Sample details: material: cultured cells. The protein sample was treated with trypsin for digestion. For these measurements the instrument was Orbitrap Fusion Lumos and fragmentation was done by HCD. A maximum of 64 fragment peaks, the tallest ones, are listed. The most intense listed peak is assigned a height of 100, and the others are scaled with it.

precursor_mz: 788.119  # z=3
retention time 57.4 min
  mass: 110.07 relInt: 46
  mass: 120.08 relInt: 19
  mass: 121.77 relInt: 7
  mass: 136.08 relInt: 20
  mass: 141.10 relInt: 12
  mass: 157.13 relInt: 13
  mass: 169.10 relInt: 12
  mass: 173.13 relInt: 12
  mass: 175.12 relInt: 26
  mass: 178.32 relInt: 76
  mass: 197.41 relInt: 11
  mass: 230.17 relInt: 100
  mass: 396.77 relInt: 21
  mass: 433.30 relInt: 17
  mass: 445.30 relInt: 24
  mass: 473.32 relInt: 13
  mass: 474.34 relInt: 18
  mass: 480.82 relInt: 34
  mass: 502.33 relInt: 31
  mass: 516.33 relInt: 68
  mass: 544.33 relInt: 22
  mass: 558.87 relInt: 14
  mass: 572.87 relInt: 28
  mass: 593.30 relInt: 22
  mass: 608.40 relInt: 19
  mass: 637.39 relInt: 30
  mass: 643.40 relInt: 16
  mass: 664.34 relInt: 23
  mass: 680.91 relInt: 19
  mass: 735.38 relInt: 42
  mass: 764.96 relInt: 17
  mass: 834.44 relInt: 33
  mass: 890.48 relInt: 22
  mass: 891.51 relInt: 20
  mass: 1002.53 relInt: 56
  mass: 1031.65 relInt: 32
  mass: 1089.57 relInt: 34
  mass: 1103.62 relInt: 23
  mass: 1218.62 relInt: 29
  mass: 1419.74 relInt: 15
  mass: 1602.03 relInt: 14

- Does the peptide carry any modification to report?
  Yes (a TMT 6/10/11-plex tag on the N-terminus).

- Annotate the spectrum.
  * 175.12 = y1
* 593.30 = y5
* 664.34 = y6
* 735.38 = y7
* 834.44 = y8
* 1002.53 = y10
* 1089.57 = y11
* 1218.62 = y12
* 396.77 = b5++
* 445.30 = b6++
* 480.82 = b7++
* 1031.65 = b8
* 516.33 = b8++
* 572.87 = b9++
* 637.39 = b10++
* 680.91 = b11++
* 764.96 = b13++
* 141.10 = int PA-CO
* 169.10 = int PA
* 136.08 = immonium Y
* 230.17 = cleaved tag

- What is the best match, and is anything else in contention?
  {"(+229.16)-VRPLPPAAIESPAVAAPAYSR": 0.99}

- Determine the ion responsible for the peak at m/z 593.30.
  What appears at m/z 593.30 is y5, namely the last 5 residues (PAYSR), charge 1+.